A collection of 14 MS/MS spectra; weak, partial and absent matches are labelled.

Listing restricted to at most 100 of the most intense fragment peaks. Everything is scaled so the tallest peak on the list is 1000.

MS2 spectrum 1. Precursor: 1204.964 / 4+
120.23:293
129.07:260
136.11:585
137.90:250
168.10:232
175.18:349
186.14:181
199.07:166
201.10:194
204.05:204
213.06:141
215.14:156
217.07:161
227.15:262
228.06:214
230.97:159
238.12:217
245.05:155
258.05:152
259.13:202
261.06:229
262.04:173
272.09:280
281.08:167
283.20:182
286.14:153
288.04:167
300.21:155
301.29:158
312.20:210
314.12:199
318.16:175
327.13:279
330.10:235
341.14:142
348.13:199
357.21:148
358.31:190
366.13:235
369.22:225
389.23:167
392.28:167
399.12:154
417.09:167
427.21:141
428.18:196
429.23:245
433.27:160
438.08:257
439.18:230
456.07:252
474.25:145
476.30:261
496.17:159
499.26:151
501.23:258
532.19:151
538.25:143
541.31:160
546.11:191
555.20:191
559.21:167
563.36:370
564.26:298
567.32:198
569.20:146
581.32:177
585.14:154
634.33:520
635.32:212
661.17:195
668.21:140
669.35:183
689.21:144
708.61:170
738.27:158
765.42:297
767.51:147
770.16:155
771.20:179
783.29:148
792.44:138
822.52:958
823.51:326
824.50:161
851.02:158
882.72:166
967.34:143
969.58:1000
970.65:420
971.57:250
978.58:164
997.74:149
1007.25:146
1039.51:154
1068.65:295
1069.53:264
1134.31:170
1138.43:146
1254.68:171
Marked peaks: -
Interpretation: no reliable match

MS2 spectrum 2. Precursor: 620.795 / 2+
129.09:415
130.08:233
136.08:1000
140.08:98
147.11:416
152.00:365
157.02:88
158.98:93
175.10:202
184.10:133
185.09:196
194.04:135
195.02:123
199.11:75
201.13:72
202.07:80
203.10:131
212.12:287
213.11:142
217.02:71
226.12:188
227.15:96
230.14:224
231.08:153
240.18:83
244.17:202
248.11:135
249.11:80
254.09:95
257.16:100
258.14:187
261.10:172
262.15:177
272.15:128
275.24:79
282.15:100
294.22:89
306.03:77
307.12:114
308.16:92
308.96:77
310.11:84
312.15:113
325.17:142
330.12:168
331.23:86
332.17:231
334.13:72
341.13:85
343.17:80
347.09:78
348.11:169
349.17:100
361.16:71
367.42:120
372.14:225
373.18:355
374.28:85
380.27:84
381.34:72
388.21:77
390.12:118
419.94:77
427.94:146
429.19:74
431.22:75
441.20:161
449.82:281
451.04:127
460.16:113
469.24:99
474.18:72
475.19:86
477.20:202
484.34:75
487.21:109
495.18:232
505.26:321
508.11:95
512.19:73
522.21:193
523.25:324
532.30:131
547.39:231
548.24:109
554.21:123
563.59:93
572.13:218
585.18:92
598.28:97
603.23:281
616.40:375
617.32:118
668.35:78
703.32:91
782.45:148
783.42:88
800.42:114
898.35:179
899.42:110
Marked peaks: y1-H2O 129.09, y1 147.11, a2 202.07, b2-H2O 212.12, b2 230.14, y2 248.11, b3-H2O 325.17, b3 343.17, y5 547.39, y5 isotope 548.24, y6-H3PO4 616.40, y6-H3PO4 isotope 617.32, y7-H3PO4 703.32, y8-H3PO4 800.42, y8 898.35, y8 isotope 899.42
Interpretation: QTLPSS[+79.9663]PTTTK 90%; else QTLPS[+79.9663]SPTTTK 10%
The fragments leave the site open.
Calculated monoisotopic mass: 1239.5748 Da | Bond coverage: 5 of 10 | Protein match: RNA-binding protein Nova-1 (Nova1, Q9JKN6) | Order taken from the database: Q1-T2, P4-S6, P7-T9

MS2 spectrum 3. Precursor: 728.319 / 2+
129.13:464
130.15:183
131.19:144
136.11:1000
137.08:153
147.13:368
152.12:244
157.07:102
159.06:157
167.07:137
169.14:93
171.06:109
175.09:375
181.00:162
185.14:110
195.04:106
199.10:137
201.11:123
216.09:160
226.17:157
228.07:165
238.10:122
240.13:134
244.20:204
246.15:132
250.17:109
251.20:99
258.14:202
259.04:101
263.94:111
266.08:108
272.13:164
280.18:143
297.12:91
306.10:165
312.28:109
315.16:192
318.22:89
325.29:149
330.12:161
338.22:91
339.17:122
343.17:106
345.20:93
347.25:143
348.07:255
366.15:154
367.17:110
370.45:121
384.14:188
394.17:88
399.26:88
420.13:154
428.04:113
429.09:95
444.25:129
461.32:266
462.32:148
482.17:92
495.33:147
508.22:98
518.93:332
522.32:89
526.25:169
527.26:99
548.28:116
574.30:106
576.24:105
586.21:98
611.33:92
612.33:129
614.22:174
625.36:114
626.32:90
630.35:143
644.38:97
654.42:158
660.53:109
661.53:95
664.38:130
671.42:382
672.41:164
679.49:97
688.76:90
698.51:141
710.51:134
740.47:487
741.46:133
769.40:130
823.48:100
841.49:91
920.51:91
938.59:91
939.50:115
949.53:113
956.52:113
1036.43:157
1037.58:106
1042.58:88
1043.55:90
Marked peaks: y1-H2O 129.13, y1 or a2 147.13, b2-H2O 157.07, b2 175.09, b3-H2O or y2-H2O 258.14, b4-H2O 315.16, y3 347.25, b5 420.13, y4 461.32, y9 2+ 518.93, y5 574.30, y6 671.42, y6 isotope 672.41, prec-H3PO4 2+ 679.49, y7-H3PO4 740.47, y7-H3PO4 isotope 741.46, y8-H3PO4 841.49, y9-H3PO4 938.59, y8 939.50, y9 1036.43, y9 isotope 1037.58
Interpretation: SSTGSPTS[+79.9663]PINAEK 80%; else SSTGSPT[+79.9663]SPINAEK 10%; else SSTGS[+79.9663]PTSPINAEK 5%
The fragments leave the site open.
Protein match: Myosin light chain kinase, smooth muscle (Mylk, Q6PDN3)

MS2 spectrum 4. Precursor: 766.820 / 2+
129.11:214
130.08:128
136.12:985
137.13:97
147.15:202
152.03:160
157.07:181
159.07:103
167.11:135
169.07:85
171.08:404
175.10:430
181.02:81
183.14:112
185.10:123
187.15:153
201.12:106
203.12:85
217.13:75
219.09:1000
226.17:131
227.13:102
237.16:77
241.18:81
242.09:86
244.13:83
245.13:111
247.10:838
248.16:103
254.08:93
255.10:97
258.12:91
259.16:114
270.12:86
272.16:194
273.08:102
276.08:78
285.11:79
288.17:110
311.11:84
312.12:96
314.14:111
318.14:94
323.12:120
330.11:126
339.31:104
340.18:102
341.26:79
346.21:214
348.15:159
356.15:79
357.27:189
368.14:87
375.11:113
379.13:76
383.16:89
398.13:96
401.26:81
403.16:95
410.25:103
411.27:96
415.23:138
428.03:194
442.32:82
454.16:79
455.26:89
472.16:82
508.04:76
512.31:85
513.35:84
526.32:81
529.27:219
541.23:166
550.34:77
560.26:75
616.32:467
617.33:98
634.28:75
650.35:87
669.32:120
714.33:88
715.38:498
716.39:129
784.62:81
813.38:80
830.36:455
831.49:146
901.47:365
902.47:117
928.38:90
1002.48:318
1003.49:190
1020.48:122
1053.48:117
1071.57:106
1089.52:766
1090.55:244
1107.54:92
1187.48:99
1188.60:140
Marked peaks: y1-H2O 157.07, y1 175.10, a2 219.09, b2 247.10, y2-H2O 272.16, a3 318.14, b3 346.21, y3 403.16, b4-H2O 415.23, y4-H3PO4 472.16, y5-H3PO4 529.27, y6-H3PO4 616.32, y6-H3PO4 isotope 617.33, y6 714.33, y7-H3PO4 715.38, y7-H3PO4 isotope 716.39, y7 813.38, y8-H3PO4 830.36, y8-H3PO4 isotope 831.49, y9-H3PO4 901.47, y9-H3PO4 isotope 902.47, y8 928.38, y10-H3PO4 1002.48, y10-H3PO4 isotope 1003.49, y11-H3PO4 1089.52, y11-H3PO4 isotope 1090.55, y11 1187.48, y12-H3PO4 1188.60
Interpretation: DMVSTADVSGS[+79.9663]LDR 90%; else DMVSTADVS[+79.9663]GSLDR 5%
The fragments leave the site open.
Calculated monoisotopic mass: 1531.6226 Da | Bond coverage: 7 of 13 | Protein match: Glutamate receptor ionotropic, NMDA 2C (Grin2c, Q01098) | Order taken from the database: D1-M2, S4-A6, S9-S11, L12-D13

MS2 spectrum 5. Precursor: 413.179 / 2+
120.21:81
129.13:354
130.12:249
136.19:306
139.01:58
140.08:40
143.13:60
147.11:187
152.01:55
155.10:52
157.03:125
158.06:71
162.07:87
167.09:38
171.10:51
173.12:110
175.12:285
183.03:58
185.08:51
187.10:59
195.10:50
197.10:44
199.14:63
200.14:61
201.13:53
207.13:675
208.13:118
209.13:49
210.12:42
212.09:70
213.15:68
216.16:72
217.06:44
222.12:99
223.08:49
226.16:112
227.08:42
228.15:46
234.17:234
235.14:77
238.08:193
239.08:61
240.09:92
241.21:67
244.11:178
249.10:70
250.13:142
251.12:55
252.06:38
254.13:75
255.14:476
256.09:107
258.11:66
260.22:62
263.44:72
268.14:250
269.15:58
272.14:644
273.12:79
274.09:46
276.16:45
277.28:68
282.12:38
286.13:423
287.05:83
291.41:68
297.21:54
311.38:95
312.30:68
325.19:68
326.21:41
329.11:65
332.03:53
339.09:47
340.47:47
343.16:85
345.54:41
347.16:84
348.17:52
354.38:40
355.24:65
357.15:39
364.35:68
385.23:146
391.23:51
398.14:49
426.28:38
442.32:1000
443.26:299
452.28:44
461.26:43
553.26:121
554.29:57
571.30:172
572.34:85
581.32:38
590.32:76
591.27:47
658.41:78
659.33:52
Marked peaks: b2-H3PO4 157.03, y1 175.12, y2-H2O 254.13, b2 or y2-NH3 255.14, y2 272.14, b3-H3PO4 286.13, b4-H3PO4 343.16, y3 385.23, y4 442.32, y4 isotope 443.26, b6-H3PO4 or y5-H2O 553.26, y5 571.30, y5 isotope 572.34, y6 658.41
Interpretation: S[+79.9663]SEGIPR 85%; else SS[+79.9663]EGIPR 10%
The fragments leave the site open.
Calculated monoisotopic mass: 824.3429 Da | Bond coverage: 6 of 6 | Protein match: Breast carcinoma-amplified sequence 1 homolog (Bcas1, Q80YN3) | Order taken from the database: none

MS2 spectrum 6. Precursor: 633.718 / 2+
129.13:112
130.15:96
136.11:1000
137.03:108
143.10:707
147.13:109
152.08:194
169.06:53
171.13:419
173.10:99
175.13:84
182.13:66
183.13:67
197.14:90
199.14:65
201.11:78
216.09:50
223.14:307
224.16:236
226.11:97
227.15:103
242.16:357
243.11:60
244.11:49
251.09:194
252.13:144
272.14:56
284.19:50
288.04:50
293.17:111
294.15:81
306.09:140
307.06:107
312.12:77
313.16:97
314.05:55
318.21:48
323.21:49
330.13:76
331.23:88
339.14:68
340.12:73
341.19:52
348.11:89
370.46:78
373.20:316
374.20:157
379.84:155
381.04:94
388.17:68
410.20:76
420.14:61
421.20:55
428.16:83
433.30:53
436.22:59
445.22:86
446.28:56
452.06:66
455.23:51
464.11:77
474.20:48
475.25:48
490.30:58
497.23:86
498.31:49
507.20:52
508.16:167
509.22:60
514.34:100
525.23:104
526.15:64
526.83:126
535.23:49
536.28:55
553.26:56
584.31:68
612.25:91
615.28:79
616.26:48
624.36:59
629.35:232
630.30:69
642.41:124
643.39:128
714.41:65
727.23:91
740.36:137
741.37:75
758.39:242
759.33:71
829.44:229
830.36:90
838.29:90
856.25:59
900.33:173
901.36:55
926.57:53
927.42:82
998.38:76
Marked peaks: y1-H2O 129.13, a2 143.10, y1 147.13, b2 171.13, y2-H3PO4 216.09, b3 242.16, b4 313.16, y3-H3PO4 331.23, y4-H3PO4 388.17, y5-H3PO4 445.22, y5-H2O 525.23, y6-H3PO4 612.25, y7-H3PO4 727.23, b9-H3PO4 740.36, b9-H3PO4 isotope 741.37, b9 838.29, y8-H3PO4 856.25, y9-H3PO4 927.42, y10-H3PO4 998.38
Interpretation: GLAAEDS[+79.9663]GGDS[+79.9663]K 99%
Calculated monoisotopic mass: 1265.4214 Da | Bond coverage: 5 of 11 | Protein match: N-alpha-acetyltransferase 10 (Naa10, Q9QY36) | Order taken from the database: G1-L2, E5-G9, D10-S11

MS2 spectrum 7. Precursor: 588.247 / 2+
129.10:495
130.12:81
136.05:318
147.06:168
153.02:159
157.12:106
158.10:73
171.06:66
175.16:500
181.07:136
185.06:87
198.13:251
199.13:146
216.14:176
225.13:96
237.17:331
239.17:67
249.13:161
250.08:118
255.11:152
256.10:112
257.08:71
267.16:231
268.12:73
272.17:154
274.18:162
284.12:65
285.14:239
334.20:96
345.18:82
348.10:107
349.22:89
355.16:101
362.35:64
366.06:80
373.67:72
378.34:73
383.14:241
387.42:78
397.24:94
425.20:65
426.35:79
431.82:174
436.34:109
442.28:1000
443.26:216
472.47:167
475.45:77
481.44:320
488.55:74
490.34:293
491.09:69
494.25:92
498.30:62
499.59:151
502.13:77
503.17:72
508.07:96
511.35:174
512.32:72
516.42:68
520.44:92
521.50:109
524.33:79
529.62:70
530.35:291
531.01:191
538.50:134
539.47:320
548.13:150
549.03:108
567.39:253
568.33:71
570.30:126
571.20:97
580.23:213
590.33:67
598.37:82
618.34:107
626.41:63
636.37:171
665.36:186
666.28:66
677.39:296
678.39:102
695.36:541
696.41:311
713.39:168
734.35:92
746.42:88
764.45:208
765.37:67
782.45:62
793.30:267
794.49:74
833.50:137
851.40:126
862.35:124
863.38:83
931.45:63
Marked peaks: y1-H2O 157.12, y1 175.16, b2-H2O 198.13, b2 216.14, y2 274.18, b3-H3PO4 285.14, y3 345.18, a3 355.16, b3-NH3 366.06, b3 383.14, y7 2+ 397.24, y4-NH3 425.20, y4 442.28, y4 isotope 443.26, y5-H3PO4 511.35, y5-H3PO4 isotope 512.32, y9 2+ 524.33, prec-H3PO4 2+ 539.47, y6-H3PO4 598.37, y7-H3PO4 695.36, y7 793.30, y7 isotope 794.49, y8-H3PO4 862.35, y8-H3PO4 isotope 863.38
Interpretation: KSS[+79.9663]PSS[+79.9663]PAVR 90%; else KSS[+79.9663]PS[+79.9663]SPAVR 10%
The fragments leave the site open.
Calculated monoisotopic mass: 1174.4785 Da | Bond coverage: 7 of 9 | Protein match: Trafficking protein particle complex subunit 14 (Trappc14, Q3UTZ3) | Order taken from the database: P4-S6

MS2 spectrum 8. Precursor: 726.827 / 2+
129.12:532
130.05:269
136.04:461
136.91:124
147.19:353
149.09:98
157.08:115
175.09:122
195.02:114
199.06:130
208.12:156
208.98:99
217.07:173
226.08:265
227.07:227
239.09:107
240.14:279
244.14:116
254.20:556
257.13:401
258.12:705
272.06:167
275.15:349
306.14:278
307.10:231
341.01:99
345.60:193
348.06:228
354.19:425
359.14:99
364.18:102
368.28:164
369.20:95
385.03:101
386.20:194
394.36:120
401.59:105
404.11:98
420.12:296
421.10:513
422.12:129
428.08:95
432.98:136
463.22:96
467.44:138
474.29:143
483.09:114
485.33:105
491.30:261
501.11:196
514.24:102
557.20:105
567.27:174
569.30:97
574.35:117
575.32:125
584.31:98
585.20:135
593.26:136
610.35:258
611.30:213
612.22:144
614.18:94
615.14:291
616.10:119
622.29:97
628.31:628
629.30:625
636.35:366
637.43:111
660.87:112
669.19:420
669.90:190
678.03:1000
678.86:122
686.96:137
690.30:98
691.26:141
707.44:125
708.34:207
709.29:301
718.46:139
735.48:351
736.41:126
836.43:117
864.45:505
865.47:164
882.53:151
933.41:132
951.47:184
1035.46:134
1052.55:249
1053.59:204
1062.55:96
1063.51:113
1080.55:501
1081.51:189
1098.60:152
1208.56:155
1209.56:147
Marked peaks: a1 129.12, y1 147.19, a2 226.08, b2 254.20, y2-H2O 257.13, y2 275.15, a3 354.19, b3-H2O 364.18, y3-H2O 386.20, y3 404.11, b5 567.27, b6-H2O 636.35, b6-H2O isotope 637.43, prec-H3PO4 2+ 678.03, b7-H2O 735.48, b8-H2O 864.45, b8 882.53, b9-H3PO4 951.47, b10-H3PO4 1080.55, b10-H3PO4 isotope 1081.51, b11-H3PO4 1208.56, b11-H3PO4 isotope 1209.56
Interpretation: RPQANSVES[+79.9663]EQK 70%; else RPQANS[+79.9663]VESEQK 30%
The fragments leave the site open.
Protein match: Serine/threonine-protein kinase MARK1 (Mark1, Q8VHJ5)

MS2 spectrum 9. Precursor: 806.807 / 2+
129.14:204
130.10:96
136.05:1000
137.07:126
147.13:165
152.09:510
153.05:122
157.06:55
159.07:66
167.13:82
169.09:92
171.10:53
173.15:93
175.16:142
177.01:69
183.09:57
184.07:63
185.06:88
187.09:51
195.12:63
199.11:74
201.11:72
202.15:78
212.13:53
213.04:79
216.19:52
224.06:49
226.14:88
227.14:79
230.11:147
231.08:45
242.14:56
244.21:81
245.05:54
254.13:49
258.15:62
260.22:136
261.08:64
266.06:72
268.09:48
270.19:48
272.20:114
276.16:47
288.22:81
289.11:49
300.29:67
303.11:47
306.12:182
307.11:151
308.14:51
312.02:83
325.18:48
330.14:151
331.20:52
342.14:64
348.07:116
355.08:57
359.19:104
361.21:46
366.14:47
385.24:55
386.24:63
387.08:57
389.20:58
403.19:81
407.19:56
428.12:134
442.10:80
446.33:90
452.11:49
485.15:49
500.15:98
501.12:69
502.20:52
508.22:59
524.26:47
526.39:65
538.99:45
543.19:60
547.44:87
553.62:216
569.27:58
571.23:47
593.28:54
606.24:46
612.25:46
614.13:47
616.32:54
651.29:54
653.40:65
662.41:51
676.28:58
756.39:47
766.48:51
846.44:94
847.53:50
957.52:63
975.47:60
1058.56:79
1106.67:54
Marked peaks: -
Interpretation: no confident match

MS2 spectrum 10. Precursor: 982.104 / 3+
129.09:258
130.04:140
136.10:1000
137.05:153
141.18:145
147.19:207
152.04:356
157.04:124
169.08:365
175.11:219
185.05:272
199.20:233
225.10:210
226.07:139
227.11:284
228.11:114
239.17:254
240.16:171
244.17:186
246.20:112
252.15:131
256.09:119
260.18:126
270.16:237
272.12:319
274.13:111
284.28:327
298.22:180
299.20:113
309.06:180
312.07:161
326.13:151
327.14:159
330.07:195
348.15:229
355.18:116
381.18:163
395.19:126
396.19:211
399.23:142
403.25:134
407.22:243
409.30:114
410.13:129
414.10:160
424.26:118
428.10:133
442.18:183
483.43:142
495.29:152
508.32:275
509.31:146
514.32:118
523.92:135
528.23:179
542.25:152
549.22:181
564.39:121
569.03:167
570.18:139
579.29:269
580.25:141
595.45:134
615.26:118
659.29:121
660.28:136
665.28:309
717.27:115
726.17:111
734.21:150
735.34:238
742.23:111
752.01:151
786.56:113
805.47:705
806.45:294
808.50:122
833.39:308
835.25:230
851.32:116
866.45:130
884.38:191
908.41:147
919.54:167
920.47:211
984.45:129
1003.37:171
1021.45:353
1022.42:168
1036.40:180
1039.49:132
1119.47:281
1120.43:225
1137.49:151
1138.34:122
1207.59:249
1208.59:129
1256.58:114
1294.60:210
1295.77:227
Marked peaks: y1-H2O 129.09, y1 147.19, b2 225.10, y2 260.18, b6-H3PO4 2+ or a3 284.28, b3 312.07, b4-H3PO4 395.19, y3 407.22, y4 508.32, y5 579.29, b6 665.28, b7-H2O 734.21, y7 805.47, y7 isotope 806.45, b8 851.32, b9 908.41, y9 1021.45, y9 isotope 1022.42, b11 1036.40, b12-H3PO4 1039.49, b12 1137.49, b12 isotope 1138.34, y11 1207.59, y11 isotope 1208.59, y12 1294.60
Interpretation: HSST[+79.9663]GDSVGGATPATGSVSGESEPEATFLK via the M+1 peak 45%; else HSS[+79.9663]TGDSVGGATPATGSVSGESEPEATFLK via the M+1 peak 40%; else HS[+79.9663]STGDSVGGATPATGSVSGESEPEATFLK via the M+1 peak 10%; else HSSTGDS[+79.9663]VGGATPATGSVSGESEPEATFLK via the M+1 peak 5%
The fragments leave the site open.
Protein match: Capping protein-inhibiting regulator of actin dynamics (Cracd, Q5PR69)

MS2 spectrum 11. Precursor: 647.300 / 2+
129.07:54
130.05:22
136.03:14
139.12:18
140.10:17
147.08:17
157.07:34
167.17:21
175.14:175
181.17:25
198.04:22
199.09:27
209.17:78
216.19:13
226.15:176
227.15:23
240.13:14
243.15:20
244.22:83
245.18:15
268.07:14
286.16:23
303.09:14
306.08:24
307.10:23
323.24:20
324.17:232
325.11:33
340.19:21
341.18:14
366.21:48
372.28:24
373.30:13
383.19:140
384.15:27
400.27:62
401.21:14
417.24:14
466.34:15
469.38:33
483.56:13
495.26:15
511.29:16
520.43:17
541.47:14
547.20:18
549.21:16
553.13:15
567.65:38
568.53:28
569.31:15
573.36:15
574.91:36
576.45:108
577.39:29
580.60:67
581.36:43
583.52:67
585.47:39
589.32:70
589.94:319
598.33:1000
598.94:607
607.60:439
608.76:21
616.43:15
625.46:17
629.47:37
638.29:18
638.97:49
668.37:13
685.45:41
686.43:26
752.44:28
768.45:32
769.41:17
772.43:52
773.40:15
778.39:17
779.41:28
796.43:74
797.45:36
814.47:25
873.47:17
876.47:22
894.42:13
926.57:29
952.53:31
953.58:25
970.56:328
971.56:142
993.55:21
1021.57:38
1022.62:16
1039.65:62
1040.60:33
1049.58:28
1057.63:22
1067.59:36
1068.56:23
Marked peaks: y1-H2O 157.07, y1 175.14, a2 198.04, b2-NH3 209.17, b2 226.15, y3-H2O 400.27, prec-H3PO4 2+ 598.33, y6-H2O 685.45, y7-H2O 772.43, b8-H3PO4 778.39, b7 779.41, b8 876.47, y9-H3PO4 970.56, y9-H3PO4 isotope 971.56, b10-H3PO4 1021.57, b10-H3PO4 isotope 1022.62, y10-H3PO4 1067.59
Interpretation: QPT[+79.9663]PSSTPSRR 25%; else QPTPSS[+79.9663]TPSRR 25%; else QPTPS[+79.9663]STPSRR 20%; else QPTPSST[+79.9663]PSRR 10%; else something unlisted 20%
The fragments leave the site open.

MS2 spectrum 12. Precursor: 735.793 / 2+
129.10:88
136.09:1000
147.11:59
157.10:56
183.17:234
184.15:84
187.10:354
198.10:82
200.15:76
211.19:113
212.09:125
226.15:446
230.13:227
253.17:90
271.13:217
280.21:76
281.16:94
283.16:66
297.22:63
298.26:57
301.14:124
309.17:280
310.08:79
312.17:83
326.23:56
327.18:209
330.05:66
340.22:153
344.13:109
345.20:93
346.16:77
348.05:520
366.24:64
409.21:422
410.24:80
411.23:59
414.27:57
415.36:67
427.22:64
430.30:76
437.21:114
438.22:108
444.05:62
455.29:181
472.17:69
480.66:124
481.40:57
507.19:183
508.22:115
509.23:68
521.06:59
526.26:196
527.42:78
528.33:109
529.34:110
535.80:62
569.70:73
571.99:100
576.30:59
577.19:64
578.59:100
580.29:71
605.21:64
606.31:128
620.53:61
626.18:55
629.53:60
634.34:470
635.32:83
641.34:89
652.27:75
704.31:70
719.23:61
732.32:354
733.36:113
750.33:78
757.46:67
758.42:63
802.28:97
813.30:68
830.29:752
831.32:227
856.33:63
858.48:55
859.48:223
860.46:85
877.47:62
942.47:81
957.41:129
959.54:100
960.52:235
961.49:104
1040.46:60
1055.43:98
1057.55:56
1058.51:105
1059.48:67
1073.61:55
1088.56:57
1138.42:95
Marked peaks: a1 129.10, y2 187.10, b2-H2O 253.17, b2 271.13, y3-H2O 297.22, b3-H3PO4 340.22, b4-H3PO4 507.19, y5-H2O 526.26, y5-H2O isotope 527.42, b8 2+ 528.33, a4 577.19, b4 605.21, y6 641.34, b6-H3PO4 732.32, b6-H3PO4 isotope 733.36, b6-NH3 813.30, b6 830.29, b6 isotope 831.32, b8-H3PO4 957.41, b8 1055.43, b9-H3PO4 1058.51, b9-H3PO4 isotope 1059.48, b9-H2O 1138.42
Interpretation: RNS[+79.9663]S[+79.9663]PQPQTQAP 99%
Calculated monoisotopic mass: 1469.5701 Da | Bond coverage: 5 of 11 | Protein match: Purkinje cell protein 2 (Pcp2, P12660) | Order taken from the database: R1-N2, P5-Q6, P7-Q8, T9-Q10, A11-P12

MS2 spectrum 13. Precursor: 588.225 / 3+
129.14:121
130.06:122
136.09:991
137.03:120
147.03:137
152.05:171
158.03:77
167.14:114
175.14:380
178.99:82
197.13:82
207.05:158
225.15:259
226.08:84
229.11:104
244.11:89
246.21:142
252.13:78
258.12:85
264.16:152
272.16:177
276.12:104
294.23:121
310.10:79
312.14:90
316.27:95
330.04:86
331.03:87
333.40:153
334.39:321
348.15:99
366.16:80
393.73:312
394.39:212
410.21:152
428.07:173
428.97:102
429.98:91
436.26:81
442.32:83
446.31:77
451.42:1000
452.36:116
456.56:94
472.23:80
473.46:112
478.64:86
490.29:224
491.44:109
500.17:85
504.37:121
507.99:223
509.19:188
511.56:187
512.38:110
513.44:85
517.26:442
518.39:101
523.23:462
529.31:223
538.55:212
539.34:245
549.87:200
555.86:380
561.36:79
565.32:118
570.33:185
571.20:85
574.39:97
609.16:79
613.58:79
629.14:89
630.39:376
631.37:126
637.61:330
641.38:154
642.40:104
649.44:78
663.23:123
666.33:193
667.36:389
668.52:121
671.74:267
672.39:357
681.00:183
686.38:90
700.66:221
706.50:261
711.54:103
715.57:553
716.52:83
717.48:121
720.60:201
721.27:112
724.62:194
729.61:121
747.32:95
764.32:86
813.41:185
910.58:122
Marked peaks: y1-NH3 158.03, y1 175.14, b2 or b4 2+ 225.15, y2 246.21, b3-H3PO4 294.23, y3 333.40, y7 2+ 393.73, y4 446.31, y8 2+ 451.42, prec-H3PO4 3+ 555.86, y10 2+ 574.39, y11-H3PO4 2+ 609.16, y6 630.39, y6 isotope 631.37, y12-H3PO4 2+ 637.61, y12 2+ 686.38, b12 2+ 715.57, b6 747.32, y14 2+ 813.41
Interpretation: HSS[+79.9663]GS[+79.9663]MDDRPSISAR 70%; else HS[+79.9663]SGS[+79.9663]MDDRPSISAR 30%
The fragments leave the site open.
Protein match: Small G protein signaling modulator 1 (Sgsm1, Q8BPQ7)

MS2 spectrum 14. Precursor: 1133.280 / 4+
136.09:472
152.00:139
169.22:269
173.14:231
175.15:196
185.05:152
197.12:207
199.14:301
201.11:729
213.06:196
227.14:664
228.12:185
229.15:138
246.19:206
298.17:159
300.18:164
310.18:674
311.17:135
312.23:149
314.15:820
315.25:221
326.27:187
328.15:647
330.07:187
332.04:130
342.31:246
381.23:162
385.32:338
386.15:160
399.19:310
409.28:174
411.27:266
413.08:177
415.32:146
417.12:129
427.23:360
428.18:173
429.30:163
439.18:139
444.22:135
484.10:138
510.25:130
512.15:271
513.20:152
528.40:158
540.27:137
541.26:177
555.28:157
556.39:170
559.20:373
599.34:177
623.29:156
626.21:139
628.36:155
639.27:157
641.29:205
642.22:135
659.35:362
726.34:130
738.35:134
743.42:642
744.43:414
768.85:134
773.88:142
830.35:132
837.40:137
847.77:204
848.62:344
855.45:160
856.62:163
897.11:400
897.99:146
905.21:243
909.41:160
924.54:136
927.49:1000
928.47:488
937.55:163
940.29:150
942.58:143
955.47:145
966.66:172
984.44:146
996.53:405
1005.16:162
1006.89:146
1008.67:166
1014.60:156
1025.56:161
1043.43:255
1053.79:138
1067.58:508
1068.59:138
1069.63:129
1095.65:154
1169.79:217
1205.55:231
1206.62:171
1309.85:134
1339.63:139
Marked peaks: a2 173.14, y1 175.15, b2 201.11, y2 246.19, b3 314.15, b4 385.32, y4-H2O 444.22, y5-H2O 541.26, y5 559.20, y6-H2O 628.36, y7-NH3 726.34, y7 743.42, y8 830.35, y16 2+ or b16 2+ 848.62, y17 2+ 897.11, y9-H2O 909.41, y9 927.49, y9 isotope 928.47, y10-H3PO4 996.53, b10 1043.43, y11-H3PO4 1067.58, y11-H3PO4 isotope 1068.59, y14-H3PO4 1339.63
Interpretation: AELAPETTETPVETPETVQATDLSLNPEEGSKAS[+79.9663]PSPSPSEAR 80%; else AELAPETTETPVETPETVQATDLSLNPEEGS[+79.9663]KASPSPSPSEAR 15%
The fragments leave the site open.
Protein match: Proline-rich transmembrane protein 2 (Prrt2, E9PUL5)

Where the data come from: The sample was prepared from Mus musculus. Data were collected on Orbitrap Fusion Lumos. The fragment scans are low resolution (about ±0.5 m/z).